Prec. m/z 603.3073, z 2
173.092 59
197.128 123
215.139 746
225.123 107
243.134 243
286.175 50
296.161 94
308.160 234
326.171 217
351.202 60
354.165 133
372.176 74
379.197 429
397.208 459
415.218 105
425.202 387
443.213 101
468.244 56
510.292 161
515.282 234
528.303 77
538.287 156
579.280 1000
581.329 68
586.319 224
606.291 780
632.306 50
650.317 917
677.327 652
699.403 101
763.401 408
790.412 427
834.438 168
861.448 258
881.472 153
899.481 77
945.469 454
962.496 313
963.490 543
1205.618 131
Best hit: EIT[Formyl]ALAPSTM[Oxidation]K, 80%; else EIT[Formyl]ALAP[Oxidation]STMK, 10%
The fragments leave the site open.
Peak labels (best match):
  579.280 y5
  650.317 y6
  763.401 y7
  834.438 y8
  243.134 b2
  372.176 b3
  443.213 b4
  515.282 y5-CH4SO
  586.319 y6-CH4SO
  632.306 y6-H2O
  699.403 y7-CH4SO
  899.481 y9-CH4SO
  945.469 y9-H2O
  225.123 b2-H2O
  354.165 b3-H2O
  425.202 b4-H2O
  538.287 b5-H2O
  215.139 a2
  415.218 a4

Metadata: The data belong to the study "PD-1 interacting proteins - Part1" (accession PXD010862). Sample origin: Mus musculus. Conditions of this sample: material: CD4+ effector T cells; extract: Strep-Tactin affinity purification of PD-1 complexes. For digestion, trypsin was used. The mass spectrometer was Orbitrap Fusion Lumos. Note that fragments of known charge are reported as if singly charged.